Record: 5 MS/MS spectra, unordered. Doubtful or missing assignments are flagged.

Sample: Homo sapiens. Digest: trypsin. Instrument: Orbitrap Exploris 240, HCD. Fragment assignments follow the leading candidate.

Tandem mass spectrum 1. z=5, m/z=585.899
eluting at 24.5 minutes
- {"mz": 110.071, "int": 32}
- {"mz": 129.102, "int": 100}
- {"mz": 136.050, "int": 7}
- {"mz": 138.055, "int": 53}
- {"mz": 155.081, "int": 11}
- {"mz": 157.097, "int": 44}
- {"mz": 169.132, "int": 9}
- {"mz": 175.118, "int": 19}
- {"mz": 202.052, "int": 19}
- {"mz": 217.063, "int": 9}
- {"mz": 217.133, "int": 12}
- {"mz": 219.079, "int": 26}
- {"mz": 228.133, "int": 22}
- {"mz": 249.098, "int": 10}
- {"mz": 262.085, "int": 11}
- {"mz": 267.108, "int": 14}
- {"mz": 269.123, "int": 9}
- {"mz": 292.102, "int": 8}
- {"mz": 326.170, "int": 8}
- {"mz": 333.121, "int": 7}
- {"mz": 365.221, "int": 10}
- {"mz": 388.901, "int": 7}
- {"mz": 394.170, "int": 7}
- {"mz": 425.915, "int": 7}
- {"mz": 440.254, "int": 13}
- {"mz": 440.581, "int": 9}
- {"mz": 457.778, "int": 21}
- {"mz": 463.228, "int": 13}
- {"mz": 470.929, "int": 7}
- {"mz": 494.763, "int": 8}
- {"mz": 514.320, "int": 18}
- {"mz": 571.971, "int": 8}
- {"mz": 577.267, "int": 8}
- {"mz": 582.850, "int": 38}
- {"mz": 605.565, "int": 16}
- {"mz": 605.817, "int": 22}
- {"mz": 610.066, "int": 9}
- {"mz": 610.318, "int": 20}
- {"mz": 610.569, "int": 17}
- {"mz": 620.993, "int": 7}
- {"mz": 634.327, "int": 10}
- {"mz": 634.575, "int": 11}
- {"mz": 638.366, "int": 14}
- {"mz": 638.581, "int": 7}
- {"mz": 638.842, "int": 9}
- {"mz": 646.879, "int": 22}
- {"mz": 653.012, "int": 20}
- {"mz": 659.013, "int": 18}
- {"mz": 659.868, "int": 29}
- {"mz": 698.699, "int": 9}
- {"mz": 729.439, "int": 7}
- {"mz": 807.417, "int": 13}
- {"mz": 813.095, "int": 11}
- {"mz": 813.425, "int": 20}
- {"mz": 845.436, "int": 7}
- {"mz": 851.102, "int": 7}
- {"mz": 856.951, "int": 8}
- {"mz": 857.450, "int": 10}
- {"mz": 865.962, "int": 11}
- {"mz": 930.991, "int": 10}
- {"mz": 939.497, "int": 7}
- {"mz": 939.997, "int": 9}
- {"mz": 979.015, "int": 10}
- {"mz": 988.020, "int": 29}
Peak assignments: 175.12 y1 +R, 729.44 y6, 365.22 y6^2, 457.78 y8^2 +GK, 514.32 y9^2 +I, 582.85 y10^2 +H, 388.90 y10^3, 646.88 y11^2 +Q, 865.96 y16^2, 939.50 y17^2 +F, 988.02 y18^2 +P, 659.01 y18^3, 813.10 y22^3, 851.10 y23^3 +N, 157.10 b2 +GV, 228.13 b3 +A, 638.37 y11-NH3^2, 856.95 y16-H2O^2, 857.45 y16-NH3^2, 979.02 y18-H2O^2, 129.10 a2, 219.08 internal AM(ox), 249.10 internal EH-H2O, 262.09 internal M(ox)N, 267.11 internal EH, 326.17 internal PVE, 333.12 internal AM(ox)N, 463.23 internal PVEH, 110.07 Imm-H, 813.43 y22^3 M+1, 940.00 y17^2 M+1
Peptide call: GVAM(ox)NPVEHPFGGGNH(ox)QHIGKPSTIRR (confidence 55%) or GVAMNPVEH(ox)PFGGGNH(ox)QHIGKPSTIRR (confidence 5%) or something else (confidence 40%)
The fragments leave the site open.

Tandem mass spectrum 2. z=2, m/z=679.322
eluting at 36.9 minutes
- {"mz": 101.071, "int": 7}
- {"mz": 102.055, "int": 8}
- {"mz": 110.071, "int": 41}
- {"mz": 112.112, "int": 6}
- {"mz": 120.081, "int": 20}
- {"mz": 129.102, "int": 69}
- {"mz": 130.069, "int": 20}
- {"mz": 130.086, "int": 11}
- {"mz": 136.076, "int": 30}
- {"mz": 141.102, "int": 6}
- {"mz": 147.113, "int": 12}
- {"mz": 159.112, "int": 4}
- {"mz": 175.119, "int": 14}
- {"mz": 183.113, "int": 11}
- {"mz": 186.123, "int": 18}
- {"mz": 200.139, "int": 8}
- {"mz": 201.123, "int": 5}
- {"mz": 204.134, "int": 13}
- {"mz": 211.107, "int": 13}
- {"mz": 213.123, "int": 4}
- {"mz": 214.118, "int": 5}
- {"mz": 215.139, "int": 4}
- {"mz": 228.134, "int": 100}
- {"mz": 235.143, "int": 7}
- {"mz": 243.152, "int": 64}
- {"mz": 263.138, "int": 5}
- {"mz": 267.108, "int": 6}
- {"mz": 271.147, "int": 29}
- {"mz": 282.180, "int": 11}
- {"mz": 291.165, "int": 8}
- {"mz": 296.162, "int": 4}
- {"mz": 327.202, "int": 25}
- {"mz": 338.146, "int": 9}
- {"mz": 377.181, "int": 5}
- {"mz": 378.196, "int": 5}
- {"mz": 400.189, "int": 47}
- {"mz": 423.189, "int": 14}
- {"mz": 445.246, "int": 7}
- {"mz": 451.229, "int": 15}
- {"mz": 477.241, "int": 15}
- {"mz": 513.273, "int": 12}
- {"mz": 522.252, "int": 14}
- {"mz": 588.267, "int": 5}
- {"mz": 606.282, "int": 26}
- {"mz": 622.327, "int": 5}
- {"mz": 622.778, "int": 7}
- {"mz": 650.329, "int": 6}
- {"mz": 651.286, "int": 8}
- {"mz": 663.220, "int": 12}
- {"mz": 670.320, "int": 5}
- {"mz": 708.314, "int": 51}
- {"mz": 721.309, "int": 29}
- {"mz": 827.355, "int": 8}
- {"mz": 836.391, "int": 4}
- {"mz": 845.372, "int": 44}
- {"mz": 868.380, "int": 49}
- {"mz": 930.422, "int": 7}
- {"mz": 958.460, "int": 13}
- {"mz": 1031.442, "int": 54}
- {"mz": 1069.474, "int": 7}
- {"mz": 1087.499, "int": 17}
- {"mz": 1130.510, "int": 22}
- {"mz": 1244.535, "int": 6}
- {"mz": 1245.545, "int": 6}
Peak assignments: none
Peptide call: none found

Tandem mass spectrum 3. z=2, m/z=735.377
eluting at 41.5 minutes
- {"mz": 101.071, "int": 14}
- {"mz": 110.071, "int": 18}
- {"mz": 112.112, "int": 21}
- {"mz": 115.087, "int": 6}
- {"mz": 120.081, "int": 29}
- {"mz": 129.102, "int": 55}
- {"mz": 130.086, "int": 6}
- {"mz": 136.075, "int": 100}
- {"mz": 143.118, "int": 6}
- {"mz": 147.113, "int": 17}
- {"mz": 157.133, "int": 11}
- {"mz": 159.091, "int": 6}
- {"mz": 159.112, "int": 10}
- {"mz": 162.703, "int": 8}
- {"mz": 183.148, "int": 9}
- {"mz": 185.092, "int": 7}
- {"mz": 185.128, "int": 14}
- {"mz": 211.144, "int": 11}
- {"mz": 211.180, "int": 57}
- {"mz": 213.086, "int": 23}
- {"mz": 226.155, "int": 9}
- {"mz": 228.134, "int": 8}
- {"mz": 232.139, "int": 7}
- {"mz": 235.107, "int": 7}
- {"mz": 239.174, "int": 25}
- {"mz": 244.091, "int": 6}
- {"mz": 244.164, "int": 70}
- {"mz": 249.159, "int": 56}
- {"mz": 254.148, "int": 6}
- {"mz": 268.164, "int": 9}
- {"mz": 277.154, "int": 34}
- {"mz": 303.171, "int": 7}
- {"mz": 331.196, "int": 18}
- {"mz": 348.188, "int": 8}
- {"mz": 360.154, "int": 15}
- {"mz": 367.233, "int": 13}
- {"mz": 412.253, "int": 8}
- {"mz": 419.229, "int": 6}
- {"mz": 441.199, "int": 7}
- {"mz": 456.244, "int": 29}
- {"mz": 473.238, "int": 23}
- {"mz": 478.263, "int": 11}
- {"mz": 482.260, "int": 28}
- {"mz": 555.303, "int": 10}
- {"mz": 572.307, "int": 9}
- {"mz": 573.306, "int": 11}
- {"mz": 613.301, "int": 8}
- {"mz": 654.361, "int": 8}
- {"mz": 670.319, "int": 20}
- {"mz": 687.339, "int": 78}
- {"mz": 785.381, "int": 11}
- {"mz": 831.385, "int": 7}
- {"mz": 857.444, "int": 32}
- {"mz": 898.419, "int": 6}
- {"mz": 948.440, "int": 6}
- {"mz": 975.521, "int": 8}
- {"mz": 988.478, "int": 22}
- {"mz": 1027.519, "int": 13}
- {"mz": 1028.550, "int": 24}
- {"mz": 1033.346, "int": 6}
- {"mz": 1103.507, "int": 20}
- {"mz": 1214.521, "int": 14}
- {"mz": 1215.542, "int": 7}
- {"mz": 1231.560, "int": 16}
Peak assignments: 232.14 y2 +GR, 687.34 y7, 857.44 y9 +GL, 988.48 y10 +M, 1103.51 y11 +D, 1231.56 y12 +Q, 239.17 b2 +(+26)-VL, 367.23 b3 +Q, 482.26 b4 +D, 613.30 b5 +M, 670.32 b6 +G, 211.18 a2, 268.16 internal GLP, 101.07 Imm-Q
Peptide call: (+26)-VLQDMGLPTGAEGR (confidence 85%) or something else (confidence 15%)
Modifications: an acetaldehyde adduct on the N-terminus

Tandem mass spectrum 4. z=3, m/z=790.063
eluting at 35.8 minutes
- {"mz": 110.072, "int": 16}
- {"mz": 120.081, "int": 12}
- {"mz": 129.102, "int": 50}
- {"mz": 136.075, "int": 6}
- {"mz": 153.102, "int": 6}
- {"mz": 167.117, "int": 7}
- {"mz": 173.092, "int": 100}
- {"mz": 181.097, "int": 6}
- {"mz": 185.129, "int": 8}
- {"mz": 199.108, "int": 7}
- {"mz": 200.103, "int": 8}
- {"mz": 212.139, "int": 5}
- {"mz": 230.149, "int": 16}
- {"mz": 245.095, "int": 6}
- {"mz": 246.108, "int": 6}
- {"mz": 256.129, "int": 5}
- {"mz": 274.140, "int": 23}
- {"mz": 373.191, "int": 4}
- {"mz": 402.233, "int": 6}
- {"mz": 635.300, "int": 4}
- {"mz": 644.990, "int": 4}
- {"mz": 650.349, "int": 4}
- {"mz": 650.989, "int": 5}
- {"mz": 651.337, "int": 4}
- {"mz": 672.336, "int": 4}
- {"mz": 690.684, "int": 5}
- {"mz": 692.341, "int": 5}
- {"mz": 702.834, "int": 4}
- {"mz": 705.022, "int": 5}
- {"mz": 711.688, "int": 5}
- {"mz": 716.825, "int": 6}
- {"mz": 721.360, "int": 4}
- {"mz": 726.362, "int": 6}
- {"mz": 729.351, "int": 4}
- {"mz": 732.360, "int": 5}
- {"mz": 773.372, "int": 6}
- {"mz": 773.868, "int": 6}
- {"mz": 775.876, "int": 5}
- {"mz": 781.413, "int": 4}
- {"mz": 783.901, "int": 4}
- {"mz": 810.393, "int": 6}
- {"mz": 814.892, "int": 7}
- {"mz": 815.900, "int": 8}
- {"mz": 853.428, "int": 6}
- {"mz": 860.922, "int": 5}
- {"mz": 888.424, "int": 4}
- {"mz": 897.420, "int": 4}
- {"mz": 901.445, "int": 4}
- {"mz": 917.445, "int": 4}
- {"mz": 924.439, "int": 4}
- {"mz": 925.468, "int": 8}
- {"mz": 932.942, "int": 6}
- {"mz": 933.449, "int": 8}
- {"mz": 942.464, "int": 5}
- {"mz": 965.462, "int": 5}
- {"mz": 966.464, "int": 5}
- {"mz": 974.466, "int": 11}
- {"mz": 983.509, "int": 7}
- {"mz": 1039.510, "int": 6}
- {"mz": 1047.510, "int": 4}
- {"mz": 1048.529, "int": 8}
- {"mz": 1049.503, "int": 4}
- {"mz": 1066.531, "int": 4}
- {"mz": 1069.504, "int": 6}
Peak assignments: 173.09 y2 +PG, 274.14 y3 +T, 402.23 y4 +K, 246.11 b3 +SGT, 917.45 b9, 974.47 b10 +G, 635.30 b13^2 +HTG, 716.83 b14^2 +Y, 773.37 b15^2 +L, 897.42 b17^2 +TF, 932.94 b18^2 +A, 1047.51 b20^2 +TK, 256.13 y3-H2O, 814.89 b16-H2O^2, 888.42 b17-H2O^2, 924.44 b18-NH3^2, 181.10 internal TP-H2O, 199.11 internal TP, 212.14 internal TK-H2O, 230.15 internal TK, 245.10 internal PM(ox), 373.19 internal PM(ox)K, 672.34 internal PM(ox)KEAV, 110.07 Imm-H, 120.08 Imm-F, 136.08 Imm-Y, 773.87 b15^2 M+1, 933.45 b18^2 M+1
Peptide call: SGTPM(ox)KEAVGHTGYLTFATKTPG picked at isotope +1 (confidence 95%)
Modifications: oxidation on M5

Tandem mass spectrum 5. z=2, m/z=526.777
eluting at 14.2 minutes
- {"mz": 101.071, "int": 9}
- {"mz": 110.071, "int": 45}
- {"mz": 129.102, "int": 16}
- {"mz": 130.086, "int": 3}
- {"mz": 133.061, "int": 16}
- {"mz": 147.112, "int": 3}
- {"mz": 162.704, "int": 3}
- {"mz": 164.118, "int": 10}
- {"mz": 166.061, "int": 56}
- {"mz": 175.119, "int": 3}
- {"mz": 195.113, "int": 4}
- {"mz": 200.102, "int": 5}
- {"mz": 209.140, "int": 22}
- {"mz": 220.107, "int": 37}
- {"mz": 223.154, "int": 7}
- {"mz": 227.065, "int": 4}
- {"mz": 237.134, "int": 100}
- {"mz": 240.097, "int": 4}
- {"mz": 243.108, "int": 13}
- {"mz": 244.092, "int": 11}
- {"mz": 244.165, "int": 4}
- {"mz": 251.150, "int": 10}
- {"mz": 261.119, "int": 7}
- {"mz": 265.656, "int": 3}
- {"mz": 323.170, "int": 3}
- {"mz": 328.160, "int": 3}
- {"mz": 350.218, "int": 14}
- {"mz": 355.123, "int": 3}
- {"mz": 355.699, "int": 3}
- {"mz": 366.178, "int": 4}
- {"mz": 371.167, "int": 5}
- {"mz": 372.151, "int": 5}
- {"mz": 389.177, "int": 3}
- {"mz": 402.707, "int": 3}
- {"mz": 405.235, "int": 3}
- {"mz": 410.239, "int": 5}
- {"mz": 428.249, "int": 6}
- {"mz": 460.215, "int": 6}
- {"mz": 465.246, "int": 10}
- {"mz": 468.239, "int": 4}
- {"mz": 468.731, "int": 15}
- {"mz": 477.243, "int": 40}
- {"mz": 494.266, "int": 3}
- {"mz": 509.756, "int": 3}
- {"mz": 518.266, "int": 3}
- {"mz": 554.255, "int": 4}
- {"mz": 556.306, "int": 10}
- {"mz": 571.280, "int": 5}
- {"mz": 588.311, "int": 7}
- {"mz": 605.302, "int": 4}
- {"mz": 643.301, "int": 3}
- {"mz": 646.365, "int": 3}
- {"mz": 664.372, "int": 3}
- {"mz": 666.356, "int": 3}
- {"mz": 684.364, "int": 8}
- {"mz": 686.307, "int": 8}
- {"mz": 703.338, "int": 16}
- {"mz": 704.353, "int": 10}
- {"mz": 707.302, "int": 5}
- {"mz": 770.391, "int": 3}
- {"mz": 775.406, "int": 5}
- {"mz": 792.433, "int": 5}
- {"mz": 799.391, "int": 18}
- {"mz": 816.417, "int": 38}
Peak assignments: 133.06 y1 +N, 261.12 y2 +Q, 389.18 y3 +Q, 460.22 y4 +A, 588.31 y5 +K, 703.34 y6 +D, 816.42 y7 +L, 477.24 y8^2 +H, 237.13 b2 +VH, 350.22 b3 +L, 465.25 b4 +D, 664.37 b6 +KA, 792.43 b7 +Q, 243.11 y2-H2O, 244.09 y2-NH3, 371.17 y3-H2O, 372.15 y3-NH3, 571.28 y5-NH3, 686.31 y6-NH3, 799.39 y7-NH3, 468.24 y8-H2O^2, 468.73 y8-NH3^2, 646.37 b6-H2O, 775.41 b7-NH3, 209.14 a2, 518.27 parent-NH3^2, 200.10 internal AQ, 223.15 internal HL-CO, 251.15 internal HL, 328.16 internal AQQ, 366.18 internal HLD, 428.25 internal LDKA, 101.07 Imm-Q, 110.07 Imm-H
Peptide call: VHLDKAQQN (confidence 99%)
Modifications: none